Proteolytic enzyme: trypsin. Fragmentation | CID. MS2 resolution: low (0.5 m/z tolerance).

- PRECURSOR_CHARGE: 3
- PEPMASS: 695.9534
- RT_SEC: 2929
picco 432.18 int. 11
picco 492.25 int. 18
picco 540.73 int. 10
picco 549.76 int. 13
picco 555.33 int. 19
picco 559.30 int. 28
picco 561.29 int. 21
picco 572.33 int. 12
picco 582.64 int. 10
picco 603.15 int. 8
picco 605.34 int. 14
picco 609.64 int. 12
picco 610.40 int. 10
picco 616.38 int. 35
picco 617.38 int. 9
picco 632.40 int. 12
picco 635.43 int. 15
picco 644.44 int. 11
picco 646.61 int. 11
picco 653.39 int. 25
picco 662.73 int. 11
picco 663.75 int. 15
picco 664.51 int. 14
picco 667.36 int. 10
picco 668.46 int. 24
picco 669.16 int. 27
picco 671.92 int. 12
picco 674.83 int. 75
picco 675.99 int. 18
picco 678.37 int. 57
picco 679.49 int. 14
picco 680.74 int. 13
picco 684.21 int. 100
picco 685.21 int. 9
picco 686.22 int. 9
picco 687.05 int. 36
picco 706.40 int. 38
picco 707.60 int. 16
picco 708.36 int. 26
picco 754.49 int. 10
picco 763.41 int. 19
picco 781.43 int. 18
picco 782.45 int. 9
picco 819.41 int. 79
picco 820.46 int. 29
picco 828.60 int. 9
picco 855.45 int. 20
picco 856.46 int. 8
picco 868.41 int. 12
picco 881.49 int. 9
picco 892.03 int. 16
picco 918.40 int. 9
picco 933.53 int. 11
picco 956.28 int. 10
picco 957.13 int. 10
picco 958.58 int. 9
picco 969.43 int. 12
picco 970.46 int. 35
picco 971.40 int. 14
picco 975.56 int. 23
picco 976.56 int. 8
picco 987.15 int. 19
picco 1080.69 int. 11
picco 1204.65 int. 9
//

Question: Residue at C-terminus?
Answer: Arginine (R)

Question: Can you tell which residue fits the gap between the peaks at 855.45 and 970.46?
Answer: For a gap of 115.01, the match is aspartate (D), with residue mass 115.03.

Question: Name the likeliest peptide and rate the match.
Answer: IGETHDGASTM[+15.9949]DFM[+15.9949]EQER, probability 99%

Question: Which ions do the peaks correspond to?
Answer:
  432.18 y_3+
  561.29 y_4+
  616.38 b_12++
  653.39 b_6+ or y_10++
  708.36 y_5+
  754.49 b_14-H2O++
  763.41 b_8-H2O+ or b_14++
  781.43 b_8+
  782.45 b_8+ isotope
  855.45 y_6+
  856.46 y_6+ isotope
  868.41 b_9+
  892.03 b_16++
  958.58 y_16++
  969.43 b_10+
  970.46 y_7+
  971.40 y_7+ isotope
  987.15 y_17++

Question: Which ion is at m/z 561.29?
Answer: You are looking at y_4+ at m/z 561.29, which corresponds to the last 4 residues (EQER), charge 1+.